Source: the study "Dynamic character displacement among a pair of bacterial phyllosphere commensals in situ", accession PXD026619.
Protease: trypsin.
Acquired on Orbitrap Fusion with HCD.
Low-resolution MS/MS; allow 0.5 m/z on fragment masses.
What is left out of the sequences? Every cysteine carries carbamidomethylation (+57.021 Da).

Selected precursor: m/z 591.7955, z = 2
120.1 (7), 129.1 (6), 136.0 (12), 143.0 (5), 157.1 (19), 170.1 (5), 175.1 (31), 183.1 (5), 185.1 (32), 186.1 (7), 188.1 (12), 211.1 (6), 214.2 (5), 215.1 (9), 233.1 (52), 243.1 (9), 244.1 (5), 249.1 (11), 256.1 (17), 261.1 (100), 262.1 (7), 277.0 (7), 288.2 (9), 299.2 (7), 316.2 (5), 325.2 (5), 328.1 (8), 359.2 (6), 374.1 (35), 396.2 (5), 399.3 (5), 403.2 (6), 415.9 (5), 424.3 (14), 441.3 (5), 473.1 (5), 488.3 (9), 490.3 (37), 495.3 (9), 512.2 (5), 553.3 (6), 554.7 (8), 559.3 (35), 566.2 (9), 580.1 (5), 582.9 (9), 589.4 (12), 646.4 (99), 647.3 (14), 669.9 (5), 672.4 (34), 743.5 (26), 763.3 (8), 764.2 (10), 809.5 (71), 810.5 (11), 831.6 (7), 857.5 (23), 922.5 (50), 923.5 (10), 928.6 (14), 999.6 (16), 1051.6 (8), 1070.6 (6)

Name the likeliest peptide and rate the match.
#1 MELYGVSLDR	0.99

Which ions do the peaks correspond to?
mz,ion
175.1,y1
403.2,y3
490.3,y4
589.4,y5
646.4,y6
809.5,y7
922.5,y8
1051.6,y9
261.1,b2
374.1,b3
157.1,y1-H2O
473.1,y4-NH3
243.1,b2-H2O
233.1,a2
566.2,a5
582.9,p-H2O²⁺
136.0,imm(Y)
647.3,y6 isotope
810.5,y7 isotope
923.5,y8 isotope

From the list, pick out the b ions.
b2 and b3.

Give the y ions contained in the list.
y1, y3, y4, y5, y6, y7, y8 and y9.

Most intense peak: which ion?
m/z: 261.1 | Ion: b2 | Description: the first 2 residues (ME), charge 1+

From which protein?
Transcriptional repressor (N4G62_08835, A0ABU5LQX5, Sphingomonas sanguinis), residues 129 to 138.